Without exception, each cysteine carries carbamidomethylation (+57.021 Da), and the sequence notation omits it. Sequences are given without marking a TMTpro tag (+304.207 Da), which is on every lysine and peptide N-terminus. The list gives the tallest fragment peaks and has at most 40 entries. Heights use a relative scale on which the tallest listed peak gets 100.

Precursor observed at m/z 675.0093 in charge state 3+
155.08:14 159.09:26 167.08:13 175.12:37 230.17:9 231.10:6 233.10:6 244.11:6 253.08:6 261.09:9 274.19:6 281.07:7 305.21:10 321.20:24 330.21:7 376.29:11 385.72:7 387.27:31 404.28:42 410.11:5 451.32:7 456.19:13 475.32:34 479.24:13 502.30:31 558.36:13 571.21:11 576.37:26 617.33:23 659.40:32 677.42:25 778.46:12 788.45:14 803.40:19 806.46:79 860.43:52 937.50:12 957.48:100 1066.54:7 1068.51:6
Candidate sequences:
  VATTEMEPGWDDLVR - confident, 99%
Modified residues: only the fixed ones
Theoretical neutral mass: 2022.0053 Da
Precursor mass error: +0.4 ppm
Matched intensity: 89%
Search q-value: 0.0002
From protein: EPM2A-interacting protein 1 (EPM2AIP1, Q7L775)
Species: Homo sapiens
Peak labels: 155.08 -> int. PG, 159.09 -> immonium W, 175.12 -> y1, 231.10 -> int. TE, 233.10 -> int. EM-CO, 244.11 -> int. GW, 261.09 -> int. EM, 274.19 -> y2, 305.21 -> intact tag, 376.29 -> a1, 387.27 -> y3, 404.28 -> b1, 456.19 -> int. PGWD, 475.32 -> b2, 479.24 -> y8(2+), 502.30 -> y4, 558.36 -> b3-H2O, 571.21 -> int. PGWDD, 576.37 -> b3, 617.33 -> y5, 659.40 -> b4-H2O, 677.42 -> b4, 778.46 -> a5, 788.45 -> b5-H2O, 803.40 -> y6, 806.46 -> b5, 860.43 -> y7, 937.50 -> b6, 957.48 -> y8, 1066.54 -> b7, 1068.51 -> y9-H2O

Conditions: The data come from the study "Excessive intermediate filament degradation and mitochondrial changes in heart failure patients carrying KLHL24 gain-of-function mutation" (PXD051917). The sample was obtained from Homo sapiens. Digestion enzyme: trypsin. Which instrument and fragmentation? Orbitrap Exploris 480 and HCD.